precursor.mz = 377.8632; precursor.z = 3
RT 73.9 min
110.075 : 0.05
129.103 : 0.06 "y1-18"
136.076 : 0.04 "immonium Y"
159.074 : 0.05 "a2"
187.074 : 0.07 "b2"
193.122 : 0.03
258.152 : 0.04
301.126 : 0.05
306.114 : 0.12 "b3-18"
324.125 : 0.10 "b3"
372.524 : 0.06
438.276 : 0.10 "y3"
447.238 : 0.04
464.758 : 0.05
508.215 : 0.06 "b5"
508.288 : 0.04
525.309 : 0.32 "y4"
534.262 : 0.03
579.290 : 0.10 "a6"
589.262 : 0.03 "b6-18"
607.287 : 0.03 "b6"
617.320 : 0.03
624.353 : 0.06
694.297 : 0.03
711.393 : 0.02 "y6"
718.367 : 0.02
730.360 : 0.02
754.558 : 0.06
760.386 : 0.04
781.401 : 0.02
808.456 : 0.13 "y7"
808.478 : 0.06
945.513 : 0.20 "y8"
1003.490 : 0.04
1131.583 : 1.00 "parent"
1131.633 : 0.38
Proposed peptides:
* GEHPSVSYKK, probability 99%
Modified residues: none; Theoretical neutral mass: 1130.5720 Da; Mass error: -3.8 ppm; Share of listed intensity explained: 68%; Backbone bonds with an ion: 6 of 9; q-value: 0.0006; Measured neutral mass: 1130.568 Da; Residues the ladder does not order: G1-E2, Y8-K10

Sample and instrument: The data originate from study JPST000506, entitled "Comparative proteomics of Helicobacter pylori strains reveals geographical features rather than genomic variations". Proteins were cut into peptides with trypsin.